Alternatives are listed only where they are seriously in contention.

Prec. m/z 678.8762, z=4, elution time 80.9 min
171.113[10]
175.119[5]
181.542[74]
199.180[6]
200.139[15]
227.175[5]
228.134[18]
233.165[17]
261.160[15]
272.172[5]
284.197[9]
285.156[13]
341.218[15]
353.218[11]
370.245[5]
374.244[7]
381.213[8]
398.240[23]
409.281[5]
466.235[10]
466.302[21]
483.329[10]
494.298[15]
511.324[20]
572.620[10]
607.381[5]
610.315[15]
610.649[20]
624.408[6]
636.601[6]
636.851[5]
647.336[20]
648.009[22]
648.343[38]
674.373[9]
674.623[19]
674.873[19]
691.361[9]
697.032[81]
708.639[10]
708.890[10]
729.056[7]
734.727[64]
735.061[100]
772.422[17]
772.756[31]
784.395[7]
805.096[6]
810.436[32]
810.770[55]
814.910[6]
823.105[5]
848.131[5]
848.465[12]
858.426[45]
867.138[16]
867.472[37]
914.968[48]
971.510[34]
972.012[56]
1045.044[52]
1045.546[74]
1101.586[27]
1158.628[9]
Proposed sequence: LGLNLLFLLSQNRVAEFHTELER
Confidence: 99%
Other candidates: nothing close
Calculated mass: 2711.4759 Da
Precursor error: -0.1 ppm
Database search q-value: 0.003
Source protein: 26S proteasome non-ATPase regulatory subunit 8 (PSMD8, P48556)
Protein's organism: Homo sapiens
Measured neutral mass: 2711.476 Da
Peptide ends: one end was not made by the enzyme
Explained peaks: [(175.119, "y(1)"), (647.336, "y(5)"), (784.395, "y(6)"), (466.235, "y(7)(2+)"), (814.910, "y(13)(2+)"), (858.426, "y(14)(2+)"), (572.620, "y(14)(3+)"), (914.968, "y(15)(2+)"), (610.315, "y(15)(3+)"), (971.510, "y(16)(2+)"), (648.009, "y(16)(3+)"), (1045.044, "y(17)(2+)"), (697.032, "y(17)(3+)"), (1101.586, "y(18)(2+)"), (734.727, "y(18)(3+)"), (772.422, "y(19)(3+)"), (810.436, "y(20)(3+)"), (848.131, "y(21)(3+)"), (867.138, "y(22)(3+)"), (171.113, "b(2)"), (284.197, "b(3)"), (398.240, "b(4)"), (511.324, "b(5)"), (624.408, "b(6)"), (381.213, "b(4)-NH3"), (494.298, "b(5)-NH3"), (607.381, "b(6)-NH3"), (370.245, "a(4)"), (483.329, "a(5)"), (674.373, "parent-H2O(4+)"), (674.623, "parent-NH3(4+)"), (199.180, "int LL-CO"), (200.139, "int LN-CO"), (227.175, "int LL"), (228.134, "int LN"), (233.165, "int LF-CO"), (261.160, "int LF"), (285.156, "int GLN"), (341.218, "int LNL"), (374.244, "int LLF"), (610.649, "y(15)(3+) isotope"), (648.343, "y(16)(3+) isotope"), (674.873, "parent-NH3(4+) isotope"), (735.061, "y(18)(3+) isotope"), (772.756, "y(19)(3+) isotope"), (810.770, "y(20)(3+) isotope"), (848.465, "y(21)(3+) isotope"), (867.472, "y(22)(3+) isotope"), (972.012, "y(16)(2+) isotope"), (1045.546, "y(17)(2+) isotope")]

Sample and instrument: Origin (species): Homo sapiens. SDA in situ photo-crosslinking, streptavidin pulldown of RPN11-tagged proteasomes, TEV elution, digestion, peptide SEC then SCX fractionation, Orbitrap Eclipse with FAIMS and BoxCar acquisition. The sample: strain: HCT116; material: cells; genotype: RPN11 biotin-TEV tagged knock-in; treatment: in situ SDA UV crosslinking. Digest: trypsin. Instrument of acquisition: Orbitrap Eclipse.